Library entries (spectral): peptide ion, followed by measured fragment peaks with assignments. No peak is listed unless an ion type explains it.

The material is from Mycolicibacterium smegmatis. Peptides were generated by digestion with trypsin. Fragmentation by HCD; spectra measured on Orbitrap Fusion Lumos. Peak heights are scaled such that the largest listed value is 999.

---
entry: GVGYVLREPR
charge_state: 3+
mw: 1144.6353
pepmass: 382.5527
mass_to_charge: [129.102, 136.075, 157.096, 175.118, 193.096, 221.091, 254.160, 255.144, 272.170, 320.159, 385.236, 401.212, 466.768, 495.277, 540.285, 653.370, 752.437]
rel_int: [999, 97, 125, 225, 254, 141, 36, 52, 904, 85, 32, 29, 50, 693, 71, 160, 88]
ann: ["a2", "Imm-Y", "b2", "y1", "int. GY-CO", "int. GY", "y2-H2O", "y2-NH3", "y2", "int. VGY", "y6^2", "y3", "y7^2", "y8^2", "y4-NH3", "y5-NH3", "y6-NH3"]
Chance of being right: 99%

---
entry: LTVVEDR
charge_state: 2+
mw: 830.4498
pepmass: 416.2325
mass_to_charge: [173.128, 175.118, 187.143, 197.128, 201.123, 215.138, 273.118, 290.145, 296.196, 309.165, 344.144, 401.177, 402.160, 419.187, 501.229, 518.255, 600.298, 617.323, 700.359, 718.370]
rel_int: [167, 428, 598, 248, 76, 307, 63, 360, 126, 23, 15, 25, 59, 301, 34, 756, 13, 999, 29, 344]
ann: ["int. TV-CO", "y1", "a2", "b2-H2O", "int. TV", "b2", "y2-NH3", "y2", "b3-H2O", "y5^2", "int. VED", "y3-H2O", "y3-NH3", "y3", "y4-NH3", "y4", "y5-NH3", "y5", "y6-H2O", "y6"]
Chance of being right: 99%